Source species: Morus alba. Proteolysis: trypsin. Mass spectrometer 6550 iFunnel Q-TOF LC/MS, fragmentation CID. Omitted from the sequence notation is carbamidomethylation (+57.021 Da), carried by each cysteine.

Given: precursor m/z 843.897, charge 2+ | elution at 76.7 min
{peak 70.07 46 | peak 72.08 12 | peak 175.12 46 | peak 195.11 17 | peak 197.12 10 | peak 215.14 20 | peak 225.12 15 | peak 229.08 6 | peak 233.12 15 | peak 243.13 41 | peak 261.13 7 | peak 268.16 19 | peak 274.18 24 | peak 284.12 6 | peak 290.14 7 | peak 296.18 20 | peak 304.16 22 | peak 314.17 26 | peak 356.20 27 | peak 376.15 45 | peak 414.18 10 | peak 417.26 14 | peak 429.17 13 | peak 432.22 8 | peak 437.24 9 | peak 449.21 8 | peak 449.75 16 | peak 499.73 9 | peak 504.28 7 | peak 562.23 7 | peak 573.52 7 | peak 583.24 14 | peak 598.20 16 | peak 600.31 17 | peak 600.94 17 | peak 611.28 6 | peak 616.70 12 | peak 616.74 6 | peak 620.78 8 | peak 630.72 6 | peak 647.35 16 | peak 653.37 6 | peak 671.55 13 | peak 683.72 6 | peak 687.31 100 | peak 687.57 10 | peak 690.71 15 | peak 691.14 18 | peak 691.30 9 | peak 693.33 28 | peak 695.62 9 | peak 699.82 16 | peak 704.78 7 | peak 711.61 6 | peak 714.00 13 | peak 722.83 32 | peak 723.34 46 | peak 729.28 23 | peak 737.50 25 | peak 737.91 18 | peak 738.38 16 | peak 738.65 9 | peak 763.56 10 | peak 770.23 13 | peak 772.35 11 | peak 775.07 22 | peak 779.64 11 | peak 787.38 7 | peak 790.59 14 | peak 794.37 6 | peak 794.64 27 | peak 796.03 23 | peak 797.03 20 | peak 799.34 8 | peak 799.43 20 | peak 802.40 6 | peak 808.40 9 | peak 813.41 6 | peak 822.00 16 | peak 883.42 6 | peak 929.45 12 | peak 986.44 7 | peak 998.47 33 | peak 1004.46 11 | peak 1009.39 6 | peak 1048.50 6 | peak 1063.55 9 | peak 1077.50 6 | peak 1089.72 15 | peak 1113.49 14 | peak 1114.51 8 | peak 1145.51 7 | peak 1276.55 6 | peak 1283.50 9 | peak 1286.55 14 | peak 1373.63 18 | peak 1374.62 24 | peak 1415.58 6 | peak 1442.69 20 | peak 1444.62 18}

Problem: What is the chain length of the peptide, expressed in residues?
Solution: Residue count: 13.

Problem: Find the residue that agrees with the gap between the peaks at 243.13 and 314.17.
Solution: The gap comes to 71.04. The residue that fits is alanine (A), residue mass 71.04.

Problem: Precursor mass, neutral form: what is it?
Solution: 1685.779 Da = 2 × (m/z − 1.00728).

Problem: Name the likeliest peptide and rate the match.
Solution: ELAPYDPDWYYVR (secure)

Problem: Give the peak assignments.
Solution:
m/z 687.31: y10^2
m/z 175.12: y1
m/z 70.07: imm. P
m/z 243.13: b2
m/z 998.47: y7
m/z 722.83: y11^2
m/z 314.17: b3
m/z 274.18: y2
m/z 215.14: a2
m/z 1444.62: y11
m/z 1373.63: y10
m/z 600.31: y4
m/z 225.12: b2-18
m/z 1113.49: y8
m/z 72.08: imm. V
m/z 437.24: y3
m/z 499.73: y7^2
m/z 883.42: y6-18
m/z 1276.55: y9

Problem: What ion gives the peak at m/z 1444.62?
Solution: Ion y11 is the peak at m/z 1444.62: the last 11 residues (APYDPDWYYVR), charge 1+.